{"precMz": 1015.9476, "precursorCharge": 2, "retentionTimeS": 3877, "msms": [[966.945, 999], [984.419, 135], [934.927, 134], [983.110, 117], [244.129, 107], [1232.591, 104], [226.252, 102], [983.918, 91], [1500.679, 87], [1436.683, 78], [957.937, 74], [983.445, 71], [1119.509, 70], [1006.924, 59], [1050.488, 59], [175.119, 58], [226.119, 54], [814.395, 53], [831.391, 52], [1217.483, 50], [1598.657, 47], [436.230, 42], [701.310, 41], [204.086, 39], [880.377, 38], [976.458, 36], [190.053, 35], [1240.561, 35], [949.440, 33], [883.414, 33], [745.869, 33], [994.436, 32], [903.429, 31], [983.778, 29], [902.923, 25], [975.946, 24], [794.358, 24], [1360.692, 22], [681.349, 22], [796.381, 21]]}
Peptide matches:
* VGDGDEKIS(+79.97)GGEELEGGFR, 90%
PTMs: phosphorylation on S9; Theoretical neutral mass: 2029.8630 Da; Precursor mass error: +8.7 ppm; Bonds covered: 7 of 18; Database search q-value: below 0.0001; Order taken from the database: V1-D3, G4-D5, E6-K7, G10-E15, G16-F18
Marked peaks: {"175.12": "y1", "244.13": "a3", "436.23": "y4", "701.31": "b7", "794.36": "y14++", "796.38": "b8-H2O", "814.40": "b8", "831.39": "y16-H3PO4++", "880.38": "y16++", "883.41": "b9-H3PO4", "966.95": "p-H3PO4++", "1006.92": "p-H2O++", "1050.49": "y10", "1119.51": "y11-H3PO4", "1217.48": "y11", "1232.59": "y12-H3PO4", "1360.69": "y13-H3PO4"}

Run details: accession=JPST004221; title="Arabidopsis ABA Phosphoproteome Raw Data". The sample under study is from Arabidopsis thaliana. Phosphopeptides enriched by HAMMOC (hydroxy acid-modified metal oxide chromatography); label-free quantification by data-dependent acquisition on a Q Exactive. Digestion of the proteins employed trypsin. Fragmentation: HCD; instrument: Q Exactive.